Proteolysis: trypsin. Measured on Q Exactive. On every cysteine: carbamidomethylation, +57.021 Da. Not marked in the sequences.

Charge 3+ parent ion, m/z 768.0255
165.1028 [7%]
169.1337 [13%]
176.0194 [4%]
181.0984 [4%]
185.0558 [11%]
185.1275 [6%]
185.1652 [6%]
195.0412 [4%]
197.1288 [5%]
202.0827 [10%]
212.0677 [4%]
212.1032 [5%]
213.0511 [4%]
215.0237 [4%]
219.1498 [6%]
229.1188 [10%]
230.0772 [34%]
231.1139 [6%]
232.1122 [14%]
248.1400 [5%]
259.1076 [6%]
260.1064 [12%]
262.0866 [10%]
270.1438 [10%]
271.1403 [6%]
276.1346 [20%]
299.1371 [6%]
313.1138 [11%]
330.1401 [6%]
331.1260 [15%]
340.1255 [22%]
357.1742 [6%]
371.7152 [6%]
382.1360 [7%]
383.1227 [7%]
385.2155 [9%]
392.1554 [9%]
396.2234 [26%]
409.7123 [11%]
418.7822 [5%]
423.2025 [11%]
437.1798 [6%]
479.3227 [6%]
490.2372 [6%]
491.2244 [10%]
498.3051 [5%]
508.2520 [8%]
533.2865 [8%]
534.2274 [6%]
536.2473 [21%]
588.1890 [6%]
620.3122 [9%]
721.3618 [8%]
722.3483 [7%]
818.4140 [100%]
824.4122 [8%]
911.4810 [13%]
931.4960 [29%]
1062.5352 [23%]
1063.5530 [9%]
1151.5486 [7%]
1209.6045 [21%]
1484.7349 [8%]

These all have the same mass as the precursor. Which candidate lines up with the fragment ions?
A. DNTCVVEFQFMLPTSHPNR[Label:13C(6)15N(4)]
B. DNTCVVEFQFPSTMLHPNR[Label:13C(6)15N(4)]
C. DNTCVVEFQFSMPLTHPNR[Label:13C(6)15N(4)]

A fits best.

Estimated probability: 0.99
Assigned peaks:
185.1275  y1
202.0827  a2
212.0677  b2-H2O
212.1032  internal-PN
213.0511  b2-NH3
229.1188  internal-VE
230.0772  b2
232.1122  internal-CV-CO
248.1400  internal-FQ-CO
260.1064  internal-CV
262.0866  internal-TC
276.1346  internal-FQ
313.1138  b3-H2O
331.1260  b3
396.2234  y3
409.7123  y7 2+
423.2025  internal-FQF
533.2865  y4
620.3122  y5
721.3618  y6
818.4140  y7
931.4960  y8
1062.5352  y9
1209.6045  y10
1484.7349  y12